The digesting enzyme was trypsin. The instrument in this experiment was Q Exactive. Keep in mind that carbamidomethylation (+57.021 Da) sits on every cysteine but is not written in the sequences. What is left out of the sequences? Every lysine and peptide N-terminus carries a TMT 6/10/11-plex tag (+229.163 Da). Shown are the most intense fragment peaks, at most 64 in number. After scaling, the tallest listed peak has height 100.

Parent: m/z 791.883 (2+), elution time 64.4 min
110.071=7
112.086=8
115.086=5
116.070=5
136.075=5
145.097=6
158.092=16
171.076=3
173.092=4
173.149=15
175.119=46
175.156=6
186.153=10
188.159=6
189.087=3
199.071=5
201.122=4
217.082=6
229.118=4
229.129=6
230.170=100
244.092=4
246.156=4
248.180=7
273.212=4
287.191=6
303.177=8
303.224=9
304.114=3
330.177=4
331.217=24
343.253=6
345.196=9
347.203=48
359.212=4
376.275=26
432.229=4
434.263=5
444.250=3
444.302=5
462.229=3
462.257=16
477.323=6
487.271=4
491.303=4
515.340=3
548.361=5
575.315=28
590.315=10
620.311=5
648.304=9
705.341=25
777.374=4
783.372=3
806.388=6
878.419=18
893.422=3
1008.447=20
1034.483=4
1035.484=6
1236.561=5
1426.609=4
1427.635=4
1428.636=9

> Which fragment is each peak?
175.119 y(1) +R; 246.156 y(2) +A; 347.203 y(3) +T; 462.229 y(4) +D; 575.315 y(5) +L; 777.374 y(7) +SD; 878.419 y(8) +T; 331.217 b(1) +T; 462.257 b(2) +M; 590.315 b(3) +Q; 705.341 b(4) +N[Deamidated]; 806.388 b(5) +T; 893.422 b(6) +S; 1008.447 b(7) +D; 1236.561 b(9) +LD; 158.092 y(1)-NH3; 229.129 y(2)-NH3; 330.177 y(3)-NH3; 444.250 b(2)-H2O; 303.224 a(1); 434.263 a(2); 783.372 precursor-NH3^2+; 145.097 int TA-CO; 171.076 int TS-H2O; 173.092 int TA; 189.087 int TS; 199.071 int N[Deamidated]T-H2O; 201.122 int DL-CO; 217.082 int N[Deamidated]T; 229.118 int DL; 244.092 int QN[Deamidated]; 304.114 int N[Deamidated]TS; 112.086 Imm-R-NH3; 230.170 tag ion

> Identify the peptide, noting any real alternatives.
* TMQN[Deamidated]TSDLDTAR (prob. 0.99)